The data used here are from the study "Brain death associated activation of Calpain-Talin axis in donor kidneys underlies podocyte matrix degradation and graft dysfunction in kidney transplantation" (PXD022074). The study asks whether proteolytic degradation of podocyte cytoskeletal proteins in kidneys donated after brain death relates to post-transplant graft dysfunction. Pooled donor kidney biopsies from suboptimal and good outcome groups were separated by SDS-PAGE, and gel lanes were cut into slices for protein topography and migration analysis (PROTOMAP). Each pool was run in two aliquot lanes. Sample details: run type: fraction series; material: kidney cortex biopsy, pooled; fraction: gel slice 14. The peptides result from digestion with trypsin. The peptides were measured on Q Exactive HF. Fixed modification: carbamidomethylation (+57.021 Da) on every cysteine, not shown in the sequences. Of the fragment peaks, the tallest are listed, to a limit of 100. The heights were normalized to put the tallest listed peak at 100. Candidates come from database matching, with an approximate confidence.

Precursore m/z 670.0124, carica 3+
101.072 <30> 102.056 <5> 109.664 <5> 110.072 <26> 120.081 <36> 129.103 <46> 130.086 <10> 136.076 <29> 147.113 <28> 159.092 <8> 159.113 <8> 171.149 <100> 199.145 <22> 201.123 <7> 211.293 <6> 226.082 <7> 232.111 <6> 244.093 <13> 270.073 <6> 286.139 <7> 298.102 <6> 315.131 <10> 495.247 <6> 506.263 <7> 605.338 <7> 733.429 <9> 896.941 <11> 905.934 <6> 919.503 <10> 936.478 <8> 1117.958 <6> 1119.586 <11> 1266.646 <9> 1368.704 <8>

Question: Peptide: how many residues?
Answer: 17 residues in total.

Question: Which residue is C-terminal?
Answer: K, that is, lysine.

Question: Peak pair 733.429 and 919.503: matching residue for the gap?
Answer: Observed 186.074, residue mass 186.079, matched to tryptophan (W).

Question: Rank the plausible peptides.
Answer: VVQDAQTFAEWKVDMLK
Reliability: 99%

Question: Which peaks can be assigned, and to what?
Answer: 147.113 (y1); 506.263 (y4); 605.338 (y5); 733.429 (y6); 919.503 (y7); 1119.586 (y9); 1266.646 (y10); 199.145 (b2); 129.103 (y1-18); 130.086 (y1-17); 896.941 (y15-17^2+); 495.247 (b5-18); 171.149 (a2); 244.093 (internal QD); 315.131 (internal QDA); 101.072 (imm Q); 102.056 (imm E); 120.081 (imm F); 159.092 (imm W)